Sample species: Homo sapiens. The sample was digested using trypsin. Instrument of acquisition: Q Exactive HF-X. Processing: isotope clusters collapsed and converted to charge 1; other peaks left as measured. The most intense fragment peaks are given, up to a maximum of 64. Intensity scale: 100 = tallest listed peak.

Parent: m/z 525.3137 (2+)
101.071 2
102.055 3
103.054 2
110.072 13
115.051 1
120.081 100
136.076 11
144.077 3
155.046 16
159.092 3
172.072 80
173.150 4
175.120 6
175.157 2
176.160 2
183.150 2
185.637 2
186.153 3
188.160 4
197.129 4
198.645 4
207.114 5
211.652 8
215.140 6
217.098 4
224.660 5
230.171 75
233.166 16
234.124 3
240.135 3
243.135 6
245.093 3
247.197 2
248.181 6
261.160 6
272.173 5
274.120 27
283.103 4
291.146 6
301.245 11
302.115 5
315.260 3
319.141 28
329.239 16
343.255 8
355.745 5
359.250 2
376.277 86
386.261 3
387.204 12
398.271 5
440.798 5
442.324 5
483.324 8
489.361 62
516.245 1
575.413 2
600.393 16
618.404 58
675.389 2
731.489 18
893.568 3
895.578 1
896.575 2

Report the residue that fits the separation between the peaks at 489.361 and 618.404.
The residue matching the gap of 129.043 is glutamate (E), residue mass 129.043.

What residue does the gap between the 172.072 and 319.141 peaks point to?
gap=147.069; residue=phenylalanine (F); residue mass=147.068

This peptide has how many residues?
7 residues.

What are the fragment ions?
376.277 (y1 +K(tmt)), 489.361 (y2 +I), 618.404 (y3 +E), 731.489 (y4 +L), 172.072 (b2 +GN), 319.141 (b3 +F), 359.250 (y1-NH3), 600.393 (y3-H2O), 155.046 (b2-NH3), 302.115 (b3-NH3), 144.077 (a2), 291.146 (a3), 215.140 (int(LE-CO)), 233.166 (int(FL-CO)), 243.135 (int(LE)), 261.160 (int(FL)), 102.055 (imm E), 120.081 (imm F), 230.171 (whole tag)

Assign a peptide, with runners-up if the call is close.
1. GNFLEIK(tmt) 0.98